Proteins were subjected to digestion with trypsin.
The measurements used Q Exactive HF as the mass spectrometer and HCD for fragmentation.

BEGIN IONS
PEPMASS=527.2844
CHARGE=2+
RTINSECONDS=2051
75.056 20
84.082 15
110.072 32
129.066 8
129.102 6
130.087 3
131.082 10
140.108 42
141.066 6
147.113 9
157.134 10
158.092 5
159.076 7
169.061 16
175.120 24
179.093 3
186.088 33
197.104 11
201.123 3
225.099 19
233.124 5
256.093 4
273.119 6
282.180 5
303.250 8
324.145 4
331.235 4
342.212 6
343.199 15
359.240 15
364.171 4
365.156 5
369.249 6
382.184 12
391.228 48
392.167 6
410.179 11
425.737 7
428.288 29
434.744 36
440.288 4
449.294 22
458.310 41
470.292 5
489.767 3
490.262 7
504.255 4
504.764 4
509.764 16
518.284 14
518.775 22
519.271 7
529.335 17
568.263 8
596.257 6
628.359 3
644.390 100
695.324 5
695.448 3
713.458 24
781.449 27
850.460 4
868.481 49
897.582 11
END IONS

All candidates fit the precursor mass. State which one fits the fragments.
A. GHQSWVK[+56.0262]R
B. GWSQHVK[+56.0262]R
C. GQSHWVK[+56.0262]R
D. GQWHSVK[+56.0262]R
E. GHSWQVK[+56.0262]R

C, sequence GQSHWVK[+56.0262]R. Tally of matched b and y ions: 7 for A, 5 for B, 13 for C, 8 for D and 5 for E.

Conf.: good
Peak labels: [(110.072, "imm. H"), (158.092, "a2"), (169.061, "b2-NH3"), (175.120, "y1"), (186.088, "b2"), (197.104, "int. SH-CO"), (225.099, "int. SH"), (256.093, "b3-NH3"), (273.119, "b3"), (324.145, "int. HW"), (342.212, "y2-NH3"), (359.240, "y2"), (382.184, "a4"), (391.228, "y5++"), (392.167, "b4-H2O"), (410.179, "b4"), (425.737, "y6-H2O++"), (434.744, "y6++"), (458.310, "y3"), (489.767, "y7-H2O++"), (490.262, "y7-NH3++"), (518.284, "precursor-H2O++"), (518.775, "precursor-NH3++"), (568.263, "a5"), (596.257, "b5"), (644.390, "y4"), (695.324, "b6"), (781.449, "y5"), (868.481, "y6")]